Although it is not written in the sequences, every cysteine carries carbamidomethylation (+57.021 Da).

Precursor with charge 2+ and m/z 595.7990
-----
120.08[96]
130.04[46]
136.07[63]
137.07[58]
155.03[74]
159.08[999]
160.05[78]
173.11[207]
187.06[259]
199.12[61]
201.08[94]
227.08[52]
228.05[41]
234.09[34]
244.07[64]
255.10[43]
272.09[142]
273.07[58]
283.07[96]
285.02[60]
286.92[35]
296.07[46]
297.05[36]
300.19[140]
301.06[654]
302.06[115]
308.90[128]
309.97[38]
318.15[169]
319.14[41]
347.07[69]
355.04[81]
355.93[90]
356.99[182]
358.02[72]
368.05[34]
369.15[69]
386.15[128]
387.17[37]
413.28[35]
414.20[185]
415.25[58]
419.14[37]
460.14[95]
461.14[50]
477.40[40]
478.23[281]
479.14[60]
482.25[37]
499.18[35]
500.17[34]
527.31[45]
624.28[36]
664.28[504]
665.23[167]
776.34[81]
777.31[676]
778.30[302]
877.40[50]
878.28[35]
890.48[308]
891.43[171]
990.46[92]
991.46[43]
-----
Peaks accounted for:
155.03 y1 +K(+8.01)
318.15 y2 +Y
478.23 y3 +C
664.28 y4 +W
777.31 y5 +I
890.48 y6 +I
301.06 b3 +GGW
414.20 b4 +I
527.31 b5 +I
300.19 y2-H2O
460.14 y3-H2O
283.07 b3-H2O
136.07 imm Y
159.08 imm W
415.25 b4 13C
479.14 y3 13C
665.23 y4 13C
778.30 y5 13C
891.43 y6 13C
Call: GGWIIWCYK(+8.01) - 99%
PTMs: a heavy SILAC label on K9
Precursor error: +0.1 ppm
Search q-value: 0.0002
From protein: Glucan 1,3-beta-glucosidase I/II (EXG1, P23776)
Protein's organism: Saccharomyces cerevisiae
Neutral mass: 1189.583 Da

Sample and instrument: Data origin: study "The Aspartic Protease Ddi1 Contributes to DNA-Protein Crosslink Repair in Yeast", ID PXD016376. In terms of species, the sample is from Saccharomyces cerevisiae. The sample: material: chromatin fraction. Peptides were generated by digestion with trypsin. Instrument: Orbitrap Fusion; fragmentation: HCD. Expect fragment mass errors of up to 0.5 m/z.